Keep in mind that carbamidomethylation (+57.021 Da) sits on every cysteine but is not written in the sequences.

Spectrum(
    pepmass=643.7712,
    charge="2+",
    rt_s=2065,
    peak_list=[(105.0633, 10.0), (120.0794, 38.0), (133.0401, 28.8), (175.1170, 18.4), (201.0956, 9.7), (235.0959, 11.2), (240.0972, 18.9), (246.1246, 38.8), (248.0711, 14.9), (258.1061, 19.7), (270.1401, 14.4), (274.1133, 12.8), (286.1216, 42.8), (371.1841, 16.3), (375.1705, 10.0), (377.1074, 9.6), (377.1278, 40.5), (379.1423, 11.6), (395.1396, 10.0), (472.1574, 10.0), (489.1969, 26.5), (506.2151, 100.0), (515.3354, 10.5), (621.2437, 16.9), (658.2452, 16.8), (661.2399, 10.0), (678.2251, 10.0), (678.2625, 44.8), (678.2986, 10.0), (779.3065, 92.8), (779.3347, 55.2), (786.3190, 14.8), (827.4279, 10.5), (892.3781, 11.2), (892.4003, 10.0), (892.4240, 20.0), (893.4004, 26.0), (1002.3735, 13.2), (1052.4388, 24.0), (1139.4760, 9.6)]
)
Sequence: FSCLTGDCGNR
Reliability: very high
Calculated mass: 1285.5180 Da
Precursor mass error: +7.7 ppm
Explained intensity: 51%
Backbone bonds with an ion: 8 of 10
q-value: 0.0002
Observed mass: 1285.528 Da
Order not fixed by the main ion series: C8-N10
Matched peaks:
m/z 506.2151: y4
m/z 779.3065: y7
m/z 678.2625: y6
m/z 377.1278: b3-H2O
m/z 120.0794: F immonium
m/z 489.1969: y4-NH3
m/z 1052.4388: y9
m/z 175.1170: y1
m/z 621.2437: y5
m/z 248.0711: internal-SC
m/z 395.1396: b3
m/z 375.1705: internal-CLT
m/z 661.2399: y6-NH3
m/z 892.4003: y8
m/z 1139.4760: y10

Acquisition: The sample is from Arabidopsis thaliana. Enzyme: trypsin.